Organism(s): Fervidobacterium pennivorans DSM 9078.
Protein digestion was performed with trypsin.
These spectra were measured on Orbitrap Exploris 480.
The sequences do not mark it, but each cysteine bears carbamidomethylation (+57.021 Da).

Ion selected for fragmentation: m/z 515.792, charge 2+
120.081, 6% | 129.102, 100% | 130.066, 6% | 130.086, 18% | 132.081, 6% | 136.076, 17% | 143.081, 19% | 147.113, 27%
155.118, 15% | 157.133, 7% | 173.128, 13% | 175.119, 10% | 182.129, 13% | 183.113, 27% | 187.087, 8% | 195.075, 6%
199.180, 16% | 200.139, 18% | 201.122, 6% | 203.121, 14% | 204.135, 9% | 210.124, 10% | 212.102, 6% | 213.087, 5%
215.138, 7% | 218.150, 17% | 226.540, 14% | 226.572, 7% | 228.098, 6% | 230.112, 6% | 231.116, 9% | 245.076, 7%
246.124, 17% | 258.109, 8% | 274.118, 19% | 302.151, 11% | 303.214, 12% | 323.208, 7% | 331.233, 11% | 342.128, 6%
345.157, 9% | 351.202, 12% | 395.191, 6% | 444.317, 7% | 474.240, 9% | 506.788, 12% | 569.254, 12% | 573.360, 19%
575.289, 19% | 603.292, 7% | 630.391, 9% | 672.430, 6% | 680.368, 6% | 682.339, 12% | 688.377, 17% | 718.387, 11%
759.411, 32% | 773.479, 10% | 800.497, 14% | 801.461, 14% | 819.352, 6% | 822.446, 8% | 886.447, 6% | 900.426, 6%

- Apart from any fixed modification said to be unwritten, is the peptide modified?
  Nope.

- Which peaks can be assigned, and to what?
  147.113  y1+
218.150  y2+
331.233  y3+
444.317  y4+
573.360  y5+
672.430  y6+
773.479  y7+
258.109  b2+
129.102  y1-H2O+
130.086  y1-NH3+
200.139  y2-H2O+
201.122  y2-NH3+
342.128  b3-NH3+
569.254  b5-H2O+
682.339  b6-H2O+
230.112  a2+
506.788  parent-H2O++

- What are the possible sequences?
  1. QETVEILAK (0.99)

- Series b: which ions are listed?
  b2.

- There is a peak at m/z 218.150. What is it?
  That peak, m/z 218.150, is y2+: the last 2 residues (AK), charge 1+.

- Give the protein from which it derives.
  Ornithine carbamoyltransferase (argF, H9UC34), residues 112 to 120.